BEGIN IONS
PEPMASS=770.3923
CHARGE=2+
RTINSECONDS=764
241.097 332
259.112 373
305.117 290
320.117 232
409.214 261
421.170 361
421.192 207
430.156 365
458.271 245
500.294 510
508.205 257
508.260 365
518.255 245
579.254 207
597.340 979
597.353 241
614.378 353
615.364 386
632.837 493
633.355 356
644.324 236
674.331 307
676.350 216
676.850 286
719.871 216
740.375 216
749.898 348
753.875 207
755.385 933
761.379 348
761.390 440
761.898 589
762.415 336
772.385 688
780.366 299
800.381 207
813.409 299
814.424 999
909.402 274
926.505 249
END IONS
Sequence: TSSYSALSEPSRVR (fairly confident)
Monoisotopic mass: 1538.7689 Da
Intensity explained: 33%
Species: Mus musculus
Measured neutral mass: 1538.770 Da
Order taken from the database: Y4-E9, P10-R14
Ion assignments: 614.378 [y5], 632.837 [y11++], 676.350 [y12++], 719.871 [y13++], 500.294 [y4-NH3], 597.353 [y5-NH3], 813.409 [y7-NH3], 926.505 [y8-NH3], 421.170 [b4-H2O], 508.205 [b5-H2O], 674.331 [b13-H2O++], 761.390 [precursor-H2O++], 676.850 [y12++ isotope], 761.898 [precursor-H2O++ isotope]

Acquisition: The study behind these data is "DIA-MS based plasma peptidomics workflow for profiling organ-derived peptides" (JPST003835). The origin of the sample is Mus musculus. Recorded for this sample: material: kidney; extract: endogenous peptide extract. These peptides were analyzed without prior protease digestion. Spectra from timsTOF HT.